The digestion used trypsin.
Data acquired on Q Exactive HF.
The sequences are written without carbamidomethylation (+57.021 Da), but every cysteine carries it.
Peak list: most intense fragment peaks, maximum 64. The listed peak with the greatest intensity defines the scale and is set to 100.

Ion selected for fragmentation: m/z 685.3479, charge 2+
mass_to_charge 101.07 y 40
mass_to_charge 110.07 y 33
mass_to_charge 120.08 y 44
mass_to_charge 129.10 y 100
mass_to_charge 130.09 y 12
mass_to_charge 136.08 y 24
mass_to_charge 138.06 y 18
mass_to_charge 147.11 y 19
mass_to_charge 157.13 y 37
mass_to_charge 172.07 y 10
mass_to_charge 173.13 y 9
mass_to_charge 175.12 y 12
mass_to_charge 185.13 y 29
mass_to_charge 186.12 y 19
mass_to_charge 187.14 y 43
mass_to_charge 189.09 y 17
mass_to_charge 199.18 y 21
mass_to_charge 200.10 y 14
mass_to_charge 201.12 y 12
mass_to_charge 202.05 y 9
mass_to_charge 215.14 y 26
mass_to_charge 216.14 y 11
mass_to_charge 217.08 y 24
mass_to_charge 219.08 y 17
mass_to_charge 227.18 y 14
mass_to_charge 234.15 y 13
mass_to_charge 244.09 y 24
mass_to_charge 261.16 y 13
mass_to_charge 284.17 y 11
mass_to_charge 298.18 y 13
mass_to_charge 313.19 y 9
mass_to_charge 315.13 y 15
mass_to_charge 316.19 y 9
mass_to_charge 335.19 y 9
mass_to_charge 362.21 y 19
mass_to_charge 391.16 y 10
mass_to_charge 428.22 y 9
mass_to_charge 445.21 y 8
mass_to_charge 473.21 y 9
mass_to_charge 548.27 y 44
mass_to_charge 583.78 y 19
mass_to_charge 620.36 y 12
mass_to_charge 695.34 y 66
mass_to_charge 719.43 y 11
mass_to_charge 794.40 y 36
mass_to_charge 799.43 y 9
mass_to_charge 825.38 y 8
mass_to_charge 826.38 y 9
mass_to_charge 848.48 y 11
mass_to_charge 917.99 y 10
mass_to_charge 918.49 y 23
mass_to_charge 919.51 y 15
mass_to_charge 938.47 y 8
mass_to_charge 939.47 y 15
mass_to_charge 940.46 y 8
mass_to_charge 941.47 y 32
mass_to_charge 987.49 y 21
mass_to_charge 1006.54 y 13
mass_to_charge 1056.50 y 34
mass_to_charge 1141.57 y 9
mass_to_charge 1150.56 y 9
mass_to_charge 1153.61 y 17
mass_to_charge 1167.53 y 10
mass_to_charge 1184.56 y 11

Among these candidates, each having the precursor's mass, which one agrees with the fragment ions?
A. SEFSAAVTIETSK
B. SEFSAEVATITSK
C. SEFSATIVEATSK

B
Matched b and y ion counts: 8 for A, 10 for B and 8 for C.

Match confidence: high, 99%
Peak assignments: 120.08 Imm-F | 129.10 y1-H2O | 130.09 y1-NH3 | 147.11 y1 | 189.09 a2 | 216.14 y2-H2O | 217.08 b2 | 234.15 y2 | 335.19 y3 | 620.36 y6 | 719.43 y7 | 848.48 y8 | 919.51 y9 | 1006.54 y10 | 1153.61 y11
Apparently also in the isolation window: LAQDFVFGETNK (2+, m/z 684.84): 185.13 b2 | 261.16 y2 | 313.19 b3 | 428.22 b4 | 548.27 y5 | 695.34 y6 | 794.40 y7 | 941.47 y8 | 1056.50 y9 | 1184.56 y10